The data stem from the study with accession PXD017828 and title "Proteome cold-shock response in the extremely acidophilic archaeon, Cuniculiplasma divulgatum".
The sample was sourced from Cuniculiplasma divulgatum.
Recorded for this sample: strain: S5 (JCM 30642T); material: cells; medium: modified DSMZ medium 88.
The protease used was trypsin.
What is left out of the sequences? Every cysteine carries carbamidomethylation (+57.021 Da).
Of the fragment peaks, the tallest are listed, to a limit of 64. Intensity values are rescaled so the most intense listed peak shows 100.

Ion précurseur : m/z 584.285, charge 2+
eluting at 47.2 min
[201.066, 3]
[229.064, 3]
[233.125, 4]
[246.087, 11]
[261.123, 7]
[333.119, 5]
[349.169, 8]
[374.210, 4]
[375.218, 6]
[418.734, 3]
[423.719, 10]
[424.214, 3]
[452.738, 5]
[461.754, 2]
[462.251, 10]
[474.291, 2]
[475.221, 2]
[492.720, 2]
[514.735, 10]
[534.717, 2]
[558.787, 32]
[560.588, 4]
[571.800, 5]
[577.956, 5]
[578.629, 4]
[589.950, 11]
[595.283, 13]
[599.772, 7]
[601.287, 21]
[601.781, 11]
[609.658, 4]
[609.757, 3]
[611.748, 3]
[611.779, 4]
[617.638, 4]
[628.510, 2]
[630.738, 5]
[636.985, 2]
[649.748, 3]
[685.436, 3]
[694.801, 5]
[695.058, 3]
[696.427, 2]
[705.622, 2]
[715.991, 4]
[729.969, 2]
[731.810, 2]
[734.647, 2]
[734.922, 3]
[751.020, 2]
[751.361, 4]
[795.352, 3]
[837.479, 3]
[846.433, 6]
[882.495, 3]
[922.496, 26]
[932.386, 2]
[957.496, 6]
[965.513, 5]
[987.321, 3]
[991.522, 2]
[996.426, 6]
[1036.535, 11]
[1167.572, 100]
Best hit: MNSPYIISDK
Estimated confidence: 90%
Next best: none in contention
PTMs: none; Molecular formula: C51H82N12O17S; Calculated mass: 1166.5642 Da; Explained intensity: 18%; Bonds covered: 5 of 9; Protein: CRISPR-associated protein Csb1 (CSP5_1640, A0A1N5W358); Precursor neutral mass: 1166.555 Da; Order not shown by the fragments: P4-I6, S8-K10
Ion assignments:
[201.066, 3] ?
[229.064, 3] b_2-NH3
[233.125, 4] ?
[246.087, 11] b_2
[261.123, 7] ?
[333.119, 5] b_3
[349.169, 8] y_3
[374.210, 4] ?
[375.218, 6] ?
[418.734, 3] ?
[423.719, 10] ?
[424.214, 3] ?
[452.738, 5] y_8-H2O(2+)
[461.754, 2] y_8(2+)
[462.251, 10] y_4
[474.291, 2] ?
[475.221, 2] ?
[492.720, 2] ?
[514.735, 10] ?
[534.717, 2] ?
[558.787, 32] ?
[560.588, 4] ?
[571.800, 5] ?
[577.956, 5] ?
[578.629, 4] ?
[589.950, 11] ?
[595.283, 13] ?
[599.772, 7] ?
[601.287, 21] ?
[601.781, 11] ?
[609.658, 4] ?
[609.757, 3] ?
[611.748, 3] ?
[611.779, 4] ?
[617.638, 4] ?
[628.510, 2] ?
[630.738, 5] ?
[636.985, 2] ?
[649.748, 3] ?
[685.436, 3] ?
[694.801, 5] ?
[695.058, 3] ?
[696.427, 2] ?
[705.622, 2] ?
[715.991, 4] ?
[729.969, 2] ?
[731.810, 2] ?
[734.647, 2] ?
[734.922, 3] ?
[751.020, 2] ?
[751.361, 4] ?
[795.352, 3] ?
[837.479, 3] ?
[846.433, 6] ?
[882.495, 3] ?
[922.496, 26] y_8
[932.386, 2] ?
[957.496, 6] ?
[965.513, 5] ?
[987.321, 3] ?
[991.522, 2] ?
[996.426, 6] ?
[1036.535, 11] y_9
[1167.572, 100] ?